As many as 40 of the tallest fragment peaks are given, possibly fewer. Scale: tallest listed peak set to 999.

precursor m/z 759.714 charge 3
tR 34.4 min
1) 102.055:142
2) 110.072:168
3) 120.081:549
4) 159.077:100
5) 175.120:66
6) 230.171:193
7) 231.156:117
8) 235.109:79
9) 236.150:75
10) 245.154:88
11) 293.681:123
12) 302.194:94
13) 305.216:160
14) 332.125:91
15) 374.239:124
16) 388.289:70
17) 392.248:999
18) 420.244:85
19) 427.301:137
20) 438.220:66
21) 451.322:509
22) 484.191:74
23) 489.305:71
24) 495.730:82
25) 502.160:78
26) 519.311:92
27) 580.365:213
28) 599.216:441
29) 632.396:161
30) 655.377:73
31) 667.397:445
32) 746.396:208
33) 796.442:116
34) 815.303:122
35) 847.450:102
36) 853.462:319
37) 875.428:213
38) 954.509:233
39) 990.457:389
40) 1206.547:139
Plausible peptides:
- [TMTpro]-SPPC[Carbamidomethyl]EDFSVTGESEK[TMTpro], 99%
Molecular formula: C85[13C]14H155N19[15N]4O35S
Share of listed intensity explained: 69%
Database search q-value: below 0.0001
Protein: Microtubule-associated protein 1A (Map1a, Q9QYR6)
Protein positions: 908-922
Neutral mass: 2276.120 Da
Order not shown by the fragments: P3-E5, F7-V9
Fragment assignments: 392.248 b1, 120.081 imm. F, 451.322 y1, 667.397 y3, 599.216 int. PPC[Carbamidomethyl]ED, 990.457 b6, 853.462 y5, 954.509 y6, 580.365 y2, 875.428 b5, 305.216 cleaved tag, 102.055 imm. E, 1206.547 b8-18, 796.442 y4, 159.077 int. TG, 235.109 int. FS, 502.160 int. PC[Carbamidomethyl]ED, 484.191 int. PPC[Carbamidomethyl]E, 489.305 b2

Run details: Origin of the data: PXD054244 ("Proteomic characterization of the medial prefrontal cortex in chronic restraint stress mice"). The biological material was derived from Mus musculus. Experimental condition: material: medial prefrontal cortex. The digesting enzyme was trypsin. Acquired on Orbitrap Fusion Lumos.